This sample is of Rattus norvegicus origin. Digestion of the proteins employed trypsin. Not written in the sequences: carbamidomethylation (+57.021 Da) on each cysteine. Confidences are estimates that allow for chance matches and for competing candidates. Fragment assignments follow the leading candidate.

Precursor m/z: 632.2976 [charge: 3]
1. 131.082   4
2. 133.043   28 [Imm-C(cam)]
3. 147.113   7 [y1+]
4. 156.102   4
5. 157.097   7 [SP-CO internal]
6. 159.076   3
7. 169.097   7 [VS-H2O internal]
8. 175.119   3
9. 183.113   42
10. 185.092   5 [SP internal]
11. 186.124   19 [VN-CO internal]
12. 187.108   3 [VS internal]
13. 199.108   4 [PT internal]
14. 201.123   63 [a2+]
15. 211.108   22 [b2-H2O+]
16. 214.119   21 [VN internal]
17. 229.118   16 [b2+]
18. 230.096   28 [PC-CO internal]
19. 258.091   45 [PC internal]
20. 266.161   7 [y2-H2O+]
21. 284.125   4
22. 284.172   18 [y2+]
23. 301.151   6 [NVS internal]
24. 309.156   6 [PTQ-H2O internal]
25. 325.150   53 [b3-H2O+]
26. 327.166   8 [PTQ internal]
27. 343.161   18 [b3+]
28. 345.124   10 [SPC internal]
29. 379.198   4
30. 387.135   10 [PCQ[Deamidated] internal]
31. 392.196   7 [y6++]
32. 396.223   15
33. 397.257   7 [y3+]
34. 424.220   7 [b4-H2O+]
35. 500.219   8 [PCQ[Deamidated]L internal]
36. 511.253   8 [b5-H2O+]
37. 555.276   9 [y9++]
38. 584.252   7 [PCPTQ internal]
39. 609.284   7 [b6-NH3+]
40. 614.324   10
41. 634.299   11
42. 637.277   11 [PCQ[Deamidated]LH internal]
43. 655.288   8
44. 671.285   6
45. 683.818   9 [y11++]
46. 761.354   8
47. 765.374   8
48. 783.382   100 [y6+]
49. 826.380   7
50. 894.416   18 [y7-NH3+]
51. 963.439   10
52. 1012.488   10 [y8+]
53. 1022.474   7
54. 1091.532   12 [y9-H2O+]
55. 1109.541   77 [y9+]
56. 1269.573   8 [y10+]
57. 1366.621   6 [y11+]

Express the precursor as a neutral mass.
Subtract 1.00728 from the m/z and multiply the result by 3: 1893.871 Da.

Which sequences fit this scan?
EVNVSPCPTQPCQ[Deamidated]LHK [firm]

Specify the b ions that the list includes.
b2 and b3.

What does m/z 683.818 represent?
The annotation at m/z 683.818 is y11++, which stands for the last 11 residues (PCPTQPCQLHK), charge 2+.

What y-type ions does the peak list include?
y1, y2, y3, y6, y8, y9, y10 and y11.